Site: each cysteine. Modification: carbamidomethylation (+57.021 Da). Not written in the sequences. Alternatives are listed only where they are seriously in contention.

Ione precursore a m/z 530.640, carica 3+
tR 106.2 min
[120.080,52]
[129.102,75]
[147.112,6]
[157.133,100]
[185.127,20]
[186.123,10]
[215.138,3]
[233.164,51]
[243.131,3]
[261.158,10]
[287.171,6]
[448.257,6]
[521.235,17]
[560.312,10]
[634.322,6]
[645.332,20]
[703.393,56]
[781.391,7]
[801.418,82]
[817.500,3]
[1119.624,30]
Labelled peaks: [(147.11, "y1"), (521.24, "y5"), (634.32, "y6"), (781.39, "y7"), (1119.62, "y10"), (560.31, "y10++"), (703.39, "y13++"), (185.13, "b2"), (129.10, "y1-H2O"), (157.13, "a2"), (186.12, "internal GK"), (215.14, "internal IT"), (233.16, "internal FI-CO"), (261.16, "internal FI"), (287.17, "internal TGK"), (120.08, "imm(F)")]
Shortlist:
- AITGKPIKFIGMGEK | highly likely
Calculated mass: 1588.9011 Da
Explained intensity: 80%
Backbone bonds with an ion: 6 of 14
From protein: Signal recognition particle protein (ffh, Q88MV7)
Location: 264-278
Species: Pseudomonas putida
Neutral mass: 1588.898 Da

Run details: The sample comes from Pseudomonas putida KT2440. Experimental condition: strain: PaW85 (KT2440 isogenic); material: whole cells; genotype: rluA deletion; medium: M9 glucose + casamino acids; time: mid-log phase. Enzyme used for proteolysis: trypsin. Run on LTQ Orbitrap XL.